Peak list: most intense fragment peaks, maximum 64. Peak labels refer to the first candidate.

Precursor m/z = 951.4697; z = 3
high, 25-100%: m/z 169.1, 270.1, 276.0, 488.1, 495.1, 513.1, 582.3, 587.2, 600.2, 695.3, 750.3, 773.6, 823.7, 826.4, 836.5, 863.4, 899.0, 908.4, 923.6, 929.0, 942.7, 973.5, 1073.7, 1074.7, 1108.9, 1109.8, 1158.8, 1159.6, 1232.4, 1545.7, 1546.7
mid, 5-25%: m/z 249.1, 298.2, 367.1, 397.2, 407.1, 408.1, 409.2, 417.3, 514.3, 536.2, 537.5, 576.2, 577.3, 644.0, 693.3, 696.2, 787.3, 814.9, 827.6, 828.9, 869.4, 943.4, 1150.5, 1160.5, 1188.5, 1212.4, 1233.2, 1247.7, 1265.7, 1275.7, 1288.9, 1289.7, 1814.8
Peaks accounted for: b4-18 (367.1), y3 (417.3), y4 (488.1), b5-18 (495.1), b5 (513.1), b5+i (514.3), b6-18 (582.3), y5 (587.2), b6 (600.2), b7-18 (695.3), y14^2 (773.6), y7 (787.3), y15-18^2 (814.9), y15^2 (823.7), b8 (826.4), y17-18^2 (899.0), y17^2 (908.4), y8 (973.5), y10 (1159.6), y10+i (1160.5), b12-18 (1188.5), b13-18 (1289.7), y14 (1545.7), y14+i (1546.7), y17 (1814.8)
Assignment: ED[Dehydrated]GTQSLIIVPATPSDSGEWTVVAQNR (uncertain, 40%); EDGT[Dehydrated]QSLIIVPATPSDSGEWTVVAQNR (outside chance, 30%); E[Dehydrated]DGTQSLIIVPATPSDSGEWTVVAQNR (outside chance, 20%)
Protein's organism: Homo sapiens
Measured neutral mass: 2851.387 Da

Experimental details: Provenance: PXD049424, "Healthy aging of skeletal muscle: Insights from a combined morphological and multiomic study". The analysed material came from Homo sapiens. Conditions of this sample: material: skeletal muscle biopsy; clinical group: healthy (no neuromuscular disorder); extract: whole tissue protein lysate, tryptic digest. Digestion: trypsin. MS2 spectra: HCD, acquired on Orbitrap Fusion Lumos. Fragment m/z values are accurate only to about 0.5.